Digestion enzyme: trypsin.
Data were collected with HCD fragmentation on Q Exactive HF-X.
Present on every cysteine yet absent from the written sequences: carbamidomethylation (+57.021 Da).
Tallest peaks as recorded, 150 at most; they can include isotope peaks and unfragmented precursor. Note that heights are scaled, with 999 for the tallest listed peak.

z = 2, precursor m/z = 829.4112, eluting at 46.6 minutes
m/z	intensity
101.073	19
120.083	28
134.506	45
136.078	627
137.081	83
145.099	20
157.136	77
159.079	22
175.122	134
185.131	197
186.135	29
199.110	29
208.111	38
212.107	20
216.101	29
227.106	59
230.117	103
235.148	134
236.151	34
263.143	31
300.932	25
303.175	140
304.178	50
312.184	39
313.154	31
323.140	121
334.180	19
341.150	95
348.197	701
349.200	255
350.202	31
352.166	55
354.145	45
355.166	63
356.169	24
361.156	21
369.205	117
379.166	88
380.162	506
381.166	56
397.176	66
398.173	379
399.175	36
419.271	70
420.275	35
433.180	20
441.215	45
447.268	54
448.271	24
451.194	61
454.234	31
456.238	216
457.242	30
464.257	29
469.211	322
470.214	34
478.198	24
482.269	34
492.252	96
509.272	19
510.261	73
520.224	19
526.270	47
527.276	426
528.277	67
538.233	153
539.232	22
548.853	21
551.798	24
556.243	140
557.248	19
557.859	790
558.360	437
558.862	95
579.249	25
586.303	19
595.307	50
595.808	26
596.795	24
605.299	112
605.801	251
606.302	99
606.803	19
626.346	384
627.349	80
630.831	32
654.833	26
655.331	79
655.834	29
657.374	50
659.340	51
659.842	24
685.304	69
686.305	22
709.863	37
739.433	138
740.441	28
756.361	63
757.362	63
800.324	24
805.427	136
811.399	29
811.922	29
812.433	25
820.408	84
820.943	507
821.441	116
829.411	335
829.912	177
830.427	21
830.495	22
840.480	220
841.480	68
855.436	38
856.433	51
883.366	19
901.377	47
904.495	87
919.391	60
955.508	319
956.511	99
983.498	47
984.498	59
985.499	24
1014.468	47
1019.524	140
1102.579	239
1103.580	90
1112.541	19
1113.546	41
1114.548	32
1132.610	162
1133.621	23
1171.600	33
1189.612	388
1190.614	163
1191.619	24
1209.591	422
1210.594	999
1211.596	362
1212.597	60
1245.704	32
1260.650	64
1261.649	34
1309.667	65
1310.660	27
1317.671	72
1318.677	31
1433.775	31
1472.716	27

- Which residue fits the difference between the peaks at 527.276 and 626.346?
  The match is valine (V): gap 99.070, residue mass 99.068.

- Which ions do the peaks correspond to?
  y1 175.12, y2 312.18, y3 369.21, y4 456.24, y5 527.28, y6 626.35, y7 739.43, y8 840.48, y9 955.51, y10 1102.58, y10 2+ 551.80, y11 1189.61, y11 2+ 595.31, y12 1260.65, y12 2+ 630.83, y13 1317.67, y13 2+ 659.34, y14 2+ 709.86, b4 341.15, b5 398.17, b6 469.21, b7 556.24, b10 919.39, y11-H2O 1171.60, y11-H2O 2+ 586.30, b4-H2O 323.14, b5-H2O 380.16, b7-H2O 538.23, b8-H2O 685.30, b9-H2O 800.32, b10-H2O 901.38, b11-H2O 1014.47, b12-H2O 1113.55, a3 212.11, a4 313.15, a6 441.22, parent-H2O 2+ 820.41, parent 2+ 829.41, internal TG 159.08, internal GAS 216.10, internal GAT 230.12, imm(Q) 101.07, imm(F) 120.08, b5-H2O isotope 381.17, b5 isotope 399.18, y4 isotope 457.24, b6 isotope 470.21, y5 isotope 528.28, b7-H2O isotope 539.23, b7 isotope 557.25, y11 2+ isotope 595.81, y6 isotope 627.35, y13 2+ isotope 659.84, b8-H2O isotope 686.31, y7 isotope 740.44, parent 2+ isotope 829.91, y8 isotope 841.48, y9 isotope 956.51, y10 isotope 1103.58, b12-H2O isotope 1114.55, y11 isotope 1190.61, y11 2nd isotope 1191.62, y12 isotope 1261.65, y13 isotope 1318.68

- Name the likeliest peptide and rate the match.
  [Gln->pyro-Glu]-QGATGASFDTIVASGHR (confidence 0.99)

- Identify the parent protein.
  Aminopeptidase P family protein (CNY62_01680, A0A1D2KV11, Brochothrix thermosphacta), residues 174 to 190 (not unique: other genes encoding it, 1).

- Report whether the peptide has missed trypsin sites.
  No missed cleavages.

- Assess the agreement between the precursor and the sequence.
  The m/z calculates to 829.4001, so the error is +13.4 ppm.